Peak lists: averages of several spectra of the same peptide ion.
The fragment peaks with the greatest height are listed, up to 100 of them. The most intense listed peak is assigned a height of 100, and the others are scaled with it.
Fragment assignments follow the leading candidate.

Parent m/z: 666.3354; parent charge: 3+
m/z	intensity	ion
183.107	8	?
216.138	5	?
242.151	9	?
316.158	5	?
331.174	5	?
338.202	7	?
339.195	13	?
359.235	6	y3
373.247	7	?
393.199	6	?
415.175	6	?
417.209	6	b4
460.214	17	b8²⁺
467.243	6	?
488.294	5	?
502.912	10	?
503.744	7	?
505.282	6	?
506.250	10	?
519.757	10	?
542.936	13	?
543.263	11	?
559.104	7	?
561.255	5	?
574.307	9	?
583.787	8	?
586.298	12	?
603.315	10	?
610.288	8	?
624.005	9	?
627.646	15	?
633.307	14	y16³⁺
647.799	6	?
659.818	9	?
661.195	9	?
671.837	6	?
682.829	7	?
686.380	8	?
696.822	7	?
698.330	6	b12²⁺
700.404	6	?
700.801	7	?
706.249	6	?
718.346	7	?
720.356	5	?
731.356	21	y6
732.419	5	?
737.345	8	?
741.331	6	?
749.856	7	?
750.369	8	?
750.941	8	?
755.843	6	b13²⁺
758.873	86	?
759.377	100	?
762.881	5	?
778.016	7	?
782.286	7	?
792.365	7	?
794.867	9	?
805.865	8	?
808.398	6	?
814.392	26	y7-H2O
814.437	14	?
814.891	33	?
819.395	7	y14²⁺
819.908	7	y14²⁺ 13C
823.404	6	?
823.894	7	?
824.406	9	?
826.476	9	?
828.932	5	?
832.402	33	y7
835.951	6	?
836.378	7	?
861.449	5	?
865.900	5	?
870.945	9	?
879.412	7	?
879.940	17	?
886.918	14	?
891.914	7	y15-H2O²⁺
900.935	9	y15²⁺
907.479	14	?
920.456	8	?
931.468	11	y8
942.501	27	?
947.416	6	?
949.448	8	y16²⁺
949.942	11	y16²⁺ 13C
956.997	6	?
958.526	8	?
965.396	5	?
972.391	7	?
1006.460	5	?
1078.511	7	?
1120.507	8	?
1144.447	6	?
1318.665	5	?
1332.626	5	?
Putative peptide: VPYGFHAFFVTEDQLAR (prob. 99%)
Calculated monoisotopic mass: 1995.9843 Da; Explained intensity: 18%; Order not fixed by the main ion series: F5-F8, L15-R17

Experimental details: This sample is of Zea mays origin. Fragmentation was done with CID.